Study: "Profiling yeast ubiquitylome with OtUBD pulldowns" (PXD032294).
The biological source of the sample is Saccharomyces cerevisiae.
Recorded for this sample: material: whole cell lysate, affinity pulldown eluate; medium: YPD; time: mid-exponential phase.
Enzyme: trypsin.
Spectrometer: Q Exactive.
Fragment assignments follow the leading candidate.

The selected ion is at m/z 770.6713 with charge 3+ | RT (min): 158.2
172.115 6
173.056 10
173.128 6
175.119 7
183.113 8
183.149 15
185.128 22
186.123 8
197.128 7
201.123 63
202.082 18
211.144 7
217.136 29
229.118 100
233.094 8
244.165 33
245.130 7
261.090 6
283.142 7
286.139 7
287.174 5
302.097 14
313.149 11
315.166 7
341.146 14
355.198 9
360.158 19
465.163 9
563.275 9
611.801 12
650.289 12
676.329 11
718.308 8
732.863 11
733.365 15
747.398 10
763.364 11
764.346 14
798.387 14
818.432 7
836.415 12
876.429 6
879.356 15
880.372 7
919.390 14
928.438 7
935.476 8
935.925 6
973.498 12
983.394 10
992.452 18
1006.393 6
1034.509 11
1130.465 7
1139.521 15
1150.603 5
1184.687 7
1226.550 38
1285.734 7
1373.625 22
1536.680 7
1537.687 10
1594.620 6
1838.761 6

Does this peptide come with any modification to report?
Yes: methylthio (MMTS) blocking on C15.

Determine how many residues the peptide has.
It has 19 residues.

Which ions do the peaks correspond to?
173.056 = internal-GD | 201.123 = a2 | 217.136 = internal-MI-CO | 229.118 = b2 | 233.094 = internal-EM-CO | 244.165 = y2 | 245.130 = internal-MI | 261.090 = internal-EM | 286.139 = internal-IGD | 302.097 = internal-GDE | 355.198 = y3-H2O | 360.158 = b3 | 465.163 = internal-GDEY | 764.346 = y6 | 919.390 = y15++ | 992.452 = y8 | 1139.521 = y9 | 1226.550 = y10 | 1373.625 = y11 | 1536.680 = y12 | 1537.687 = y12 isotope

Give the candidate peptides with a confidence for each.
VEMIGDEYFSFLDNC(mmts)KEPK (0.90)

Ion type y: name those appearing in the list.
y2, y6, y8, y9, y10, y11, y12 and y15.

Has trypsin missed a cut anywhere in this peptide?
The enzyme failed to cut after K16, giving a count of 1.